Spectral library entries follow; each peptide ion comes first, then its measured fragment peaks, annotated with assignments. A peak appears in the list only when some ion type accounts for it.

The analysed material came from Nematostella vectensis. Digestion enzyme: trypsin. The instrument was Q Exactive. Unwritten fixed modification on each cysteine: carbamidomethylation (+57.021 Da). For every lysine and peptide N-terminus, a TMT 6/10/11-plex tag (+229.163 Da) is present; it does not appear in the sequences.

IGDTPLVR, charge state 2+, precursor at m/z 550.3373
826.484, 35 "b6+"
798.488, 13 "a6+"
757.418, 19 "y7+"
616.348, 41 "b4+"
598.338, 9 "b4-H2O+"
585.370, 76 "y5+"
515.301, 69 "b3+"
484.323, 11 "y4+"
467.296, 7 "y4-NH3+"
400.275, 11 "b2+"
343.253, 13 "b1+"
315.258, 13 "a1+"
257.160, 13 "y2-NH3+"
230.169, 67 "whole tag"
211.143, 7 "int PL"
175.118, 100 "y1+"
158.092, 16 "y1-NH3+"
112.087, 9 "imm(R-NH3)"
Estimated confidence: almost certain

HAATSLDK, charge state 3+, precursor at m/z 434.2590
792.462, 6 "y5+"
697.379, 10 "b5+"
691.415, 18 "y4+"
679.369, 27 "b5-H2O+"
669.384, 4 "a5+"
610.348, 18 "b4+"
604.384, 26 "y3+"
592.338, 44 "b4-H2O+"
582.353, 4 "a4+"
509.301, 63 "b3+"
491.301, 99 "y2+"
481.306, 19 "a3+"
473.291, 3 "y2-H2O+"
438.264, 100 "b2+"
410.270, 17 "a2+"
376.274, 78 "y1+"
367.227, 84 "b1+"
339.233, 12 "a1+"
331.162, 3 "int AATS"
230.169, 47 "whole tag"
201.122, 6 "int SL"
189.086, 4 "int TS"
173.128, 25 "int SL-CO"
171.076, 15 "int TS-H2O"
161.091, 6 "int TS-CO"
143.081, 3 "int AA"
110.071, 5 "imm(H)"
Estimated confidence: almost certain

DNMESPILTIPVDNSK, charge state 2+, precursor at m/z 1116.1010
1230.620, 13 "b9+"
1212.609, 17 "b9-H2O+"
1129.573, 12 "b8+"
1102.626, 14 "y8+"
1016.488, 18 "b7+"
888.496, 71 "y6+"
806.351, 32 "b5+"
719.320, 33 "b4+"
692.378, 11 "y4+"
590.278, 15 "b3+"
577.349, 33 "y3+"
562.285, 10 "a3+"
463.307, 13 "y2+"
459.238, 14 "b2+"
376.274, 36 "y1+"
345.197, 21 "b1+"
230.169, 100 "whole tag"
Estimated confidence: almost certain

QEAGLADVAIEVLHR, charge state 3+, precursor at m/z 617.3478
1122.618, 6 "y10+"
1084.578, 13 "b9+"
1051.585, 10 "y9+"
1013.541, 11 "b8+"
936.558, 10 "y8+"
914.473, 100 "b7+"
837.490, 49 "y7+"
799.448, 21 "b6+"
766.453, 40 "y6+"
728.410, 56 "b5+"
700.417, 9 "a5+"
653.369, 47 "y5+"
615.327, 78 "b4+"
558.306, 15 "b3+"
524.328, 31 "y4+"
487.269, 17 "b2+"
425.260, 14 "y3+"
408.233, 5 "y3-NH3+"
383.731, 6 "y6++"
358.227, 10 "b1+"
312.176, 11 "y2+"
300.153, 5 "int LAD"
295.149, 9 "y2-NH3+"
230.169, 17 "whole tag"
215.101, 5 "int DV"
187.107, 9 "int DV-CO"
187.070, 7 "int AD"
185.128, 9 "int LA"
175.118, 39 "y1+"
171.112, 7 "int GL"
157.133, 12 "int LA-CO"
110.071, 11 "imm(H)"
Estimated confidence: almost certain

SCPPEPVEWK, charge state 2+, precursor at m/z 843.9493
1210.662, 100 "y8+"
1125.540, 14 "b8+"
1113.611, 23 "y7+"
996.496, 9 "b7+"
887.514, 59 "y5+"
834.941, 10 "parent-H2O++"
800.377, 33 "b5+"
772.383, 11 "a5+"
691.394, 22 "y3+"
574.282, 9 "b3+"
562.352, 39 "y2+"
477.231, 62 "b2+"
449.236, 34 "a2+"
376.274, 41 "y1+"
324.154, 9 "int PPE"
317.201, 31 "b1+"
230.169, 99 "whole tag"
Estimated confidence: almost certain